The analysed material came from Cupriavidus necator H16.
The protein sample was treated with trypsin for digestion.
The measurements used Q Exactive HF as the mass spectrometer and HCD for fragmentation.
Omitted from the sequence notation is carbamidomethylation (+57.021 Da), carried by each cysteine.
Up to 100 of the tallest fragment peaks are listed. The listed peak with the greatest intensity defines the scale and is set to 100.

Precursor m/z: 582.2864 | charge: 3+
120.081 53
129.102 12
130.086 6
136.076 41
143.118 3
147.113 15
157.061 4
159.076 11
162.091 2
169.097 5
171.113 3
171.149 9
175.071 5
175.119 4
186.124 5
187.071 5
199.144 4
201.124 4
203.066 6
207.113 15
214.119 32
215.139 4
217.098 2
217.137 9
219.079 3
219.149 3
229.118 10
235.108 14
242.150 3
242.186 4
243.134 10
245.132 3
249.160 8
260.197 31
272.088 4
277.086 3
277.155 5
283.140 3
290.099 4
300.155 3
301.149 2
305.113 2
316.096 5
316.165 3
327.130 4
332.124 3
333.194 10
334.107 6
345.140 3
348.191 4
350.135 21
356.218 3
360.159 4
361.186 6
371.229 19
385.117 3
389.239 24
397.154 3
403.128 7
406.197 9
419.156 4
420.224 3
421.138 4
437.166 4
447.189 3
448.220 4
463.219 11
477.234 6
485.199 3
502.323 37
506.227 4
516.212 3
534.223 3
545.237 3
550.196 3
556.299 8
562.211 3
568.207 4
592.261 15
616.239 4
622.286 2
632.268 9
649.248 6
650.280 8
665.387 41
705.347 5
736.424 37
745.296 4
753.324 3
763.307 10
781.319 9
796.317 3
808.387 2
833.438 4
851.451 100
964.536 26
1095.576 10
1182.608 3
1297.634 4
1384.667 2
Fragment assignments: 147.113 [y(1)]; 260.197 [y(2)]; 389.239 [y(3)]; 502.323 [y(4)]; 665.387 [y(5)]; 333.194 [y(5)++]; 736.424 [y(6)]; 851.451 [y(7)]; 964.536 [y(8)]; 1095.576 [y(9)]; 1182.608 [y(10)]; 1297.634 [y(11)]; 1384.667 [y(12)]; 214.119 [b(3)]; 361.186 [b(4)]; 448.220 [b(5)]; 650.280 [b(7)]; 781.319 [b(8)]; 129.102 [y(1)-H2O]; 130.086 [y(1)-NH3]; 242.186 [y(2)-H2O]; 371.229 [y(3)-H2O]; 833.438 [y(7)-H2O]; 545.237 [b(6)-H2O]; 632.268 [b(7)-H2O]; 763.307 [b(8)-H2O]; 186.124 [a(3)]; 420.224 [a(5)]; 622.286 [a(7)]; 753.324 [a(8)]; 159.076 [int. DA-CO]; 175.071 [int. SN[+0.9840]-CO]; 187.071 [int. DA]; 201.124 [int. ID-CO]; 203.066 [int. SN[+0.9840]]; 207.113 [int. FS-CO]; 215.139 [int. IE-CO]; 217.098 [int. FS-H2O]; 217.137 [int. MI-CO]; 219.079 [int. SM]; 229.118 [int. ID]; 235.108 [int. FS]; 243.134 [int. IE]; 245.132 [int. MI]; 249.160 [int. YI-CO]; 272.088 [int. SN[+0.9840]S-H2O]; 277.155 [int. YI]; 290.099 [int. SN[+0.9840]S]; 300.155 [int. IDA]; 316.096 [int. N[+0.9840]SM-H2O]; 332.124 [int. FSN[+0.9840]-H2O]; 334.107 [int. N[+0.9840]SM]; 348.191 [int. AYI]; 350.135 [int. FSN[+0.9840]]; 356.218 [int. IEL]; 360.159 [int. MID]; 406.197 [int. YIE]; 421.138 [int. SN[+0.9840]SM]; 437.166 [int. FSN[+0.9840]S]; 447.189 [int. N[+0.9840]SMI]; 463.219 [int. IDAY]; 477.234 [int. AYIE]; 120.081 [F immonium]; 136.076 [Y immonium]
Proposed peptide: GGVFSN[+0.9840]SMIDAYIELK
P(correct): 0.99
Modifications: deamidation on N6
Elemental formula: C78H121N17O26S
Monoisotopic mass: 1743.8389 Da
Backbone bonds with an ion: 13 of 15
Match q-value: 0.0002
Protein's organism: Cupriavidus necator
Observed mass: 1743.837 Da